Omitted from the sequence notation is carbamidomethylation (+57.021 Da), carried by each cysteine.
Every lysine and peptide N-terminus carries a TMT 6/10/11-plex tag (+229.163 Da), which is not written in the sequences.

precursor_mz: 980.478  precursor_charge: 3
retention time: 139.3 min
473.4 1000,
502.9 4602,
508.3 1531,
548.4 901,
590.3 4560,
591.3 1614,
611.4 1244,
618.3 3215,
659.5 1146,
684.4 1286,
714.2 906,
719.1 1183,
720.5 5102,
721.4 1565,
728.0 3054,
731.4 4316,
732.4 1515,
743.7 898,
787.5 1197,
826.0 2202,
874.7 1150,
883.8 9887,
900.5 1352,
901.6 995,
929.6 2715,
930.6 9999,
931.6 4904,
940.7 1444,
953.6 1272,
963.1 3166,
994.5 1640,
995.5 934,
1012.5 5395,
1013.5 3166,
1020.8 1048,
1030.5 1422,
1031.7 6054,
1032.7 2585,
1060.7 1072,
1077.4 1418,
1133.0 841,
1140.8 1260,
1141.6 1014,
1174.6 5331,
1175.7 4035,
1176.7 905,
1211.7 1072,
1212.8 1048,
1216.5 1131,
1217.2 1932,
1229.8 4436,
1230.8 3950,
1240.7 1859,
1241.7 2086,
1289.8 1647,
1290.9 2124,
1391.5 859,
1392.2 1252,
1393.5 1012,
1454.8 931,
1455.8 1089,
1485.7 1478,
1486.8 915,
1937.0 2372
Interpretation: YDRPQDSEFSPVDNCLQSVLGQR, 99%
PTMs: only the fixed ones; Molecular formula: C122[13C]4H196N35[15N]O43S; Theoretical neutral mass: 2938.4082 Da; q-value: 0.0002; Organism: Homo sapiens; Stretches of unproven order: Y1-D2, R3-D6, S7-F9, P11-V12, S18-V19, G21-R23
What each peak is: y(4) 473.4 | b(6)^2 502.9 | b(2) 508.3 | y(6) 659.5 | b(9)^2 684.4 | b(10)^2 728.0 | y(13)^2 743.7 | y(7) 787.5 | b(12)^2 826.0 | b(13)-H2O^2 874.7 | b(13)^2 883.8 | y(8) 900.5 | y(8) M+1 901.6 | b(14)^2 940.7 | b(15)^2 1020.8 | y(9) 1060.7 | b(16)^2 1077.4 | y(10) 1174.6 | y(10) M+1 1175.7 | y(21)^2 1216.5 | y(11) 1289.8 | b(20)^2 1290.9 | b(10) 1454.8 | y(13) 1485.7 | y(13) M+1 1486.8

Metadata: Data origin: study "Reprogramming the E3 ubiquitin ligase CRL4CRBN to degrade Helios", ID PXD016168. Sample origin: Homo sapiens. Sample details: run type: fraction series; strain: Jurkat; material: cells; health: T-cell acute lymphoblastic leukemia cell line; time: 4 hours; tmt channels: vehicle (DMSO) x3, ALV1 1 µM, ALV2 1 µM; fraction: 16. Proteolysis was carried out with trypsin. Instrument used: Orbitrap Fusion Lumos. Fragmentation used: CID. The fragment scans are low resolution (about ±0.5 m/z).